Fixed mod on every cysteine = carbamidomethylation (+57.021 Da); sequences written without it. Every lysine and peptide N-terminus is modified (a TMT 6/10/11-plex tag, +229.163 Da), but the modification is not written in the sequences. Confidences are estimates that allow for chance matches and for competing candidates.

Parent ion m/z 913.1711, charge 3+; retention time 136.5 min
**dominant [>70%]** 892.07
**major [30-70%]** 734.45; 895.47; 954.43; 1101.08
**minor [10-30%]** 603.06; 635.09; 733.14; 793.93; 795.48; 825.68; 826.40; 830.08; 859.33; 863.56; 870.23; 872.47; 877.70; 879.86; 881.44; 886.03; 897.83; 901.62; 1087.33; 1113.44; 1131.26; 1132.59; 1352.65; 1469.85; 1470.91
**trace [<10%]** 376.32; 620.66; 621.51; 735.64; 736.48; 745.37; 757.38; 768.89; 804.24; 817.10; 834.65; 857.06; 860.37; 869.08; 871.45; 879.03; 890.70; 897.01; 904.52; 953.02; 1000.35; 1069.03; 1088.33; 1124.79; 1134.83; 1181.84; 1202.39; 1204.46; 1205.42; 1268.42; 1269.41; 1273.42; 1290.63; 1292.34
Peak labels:
  376.32 y1
  745.37 y5
  1469.85 y13
  804.24 y14(2+)
  890.70 b6
  635.09 b9(2+)
  733.14 b11(2+)
  768.89 b12(2+)
  826.40 b13(2+)
  1181.84 b21(2+)
  895.47 y7-H2O
  872.47 b6-H2O
  817.10 b13-H2O(2+)
  1470.91 y13+i
Assignment: LGELTM(+15.99)QLHPVADSSPAGAQIK [0.99]
Calculated mass: 2736.4886 Da; Matched intensity: 21%; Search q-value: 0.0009; Organism: Homo sapiens; Residues whose order the peaks leave open: L1-M6, Q7-L8, P10-V11, S14-A17, G18-I21

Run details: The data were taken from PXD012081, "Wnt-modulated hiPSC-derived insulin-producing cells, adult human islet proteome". Sample source (organism): Homo sapiens. Sample details: run type: fraction series; material: hiPSC-derived pancreatic endocrine cells and adult pancreatic islets (mixed in TMT pool); extract: basic pH reversed-phase peptide fraction. The protein sample was treated with trypsin for digestion. Mass spectrometer: Orbitrap Fusion. Fragmentation method: CID. Expect fragment mass errors of up to 0.5 m/z.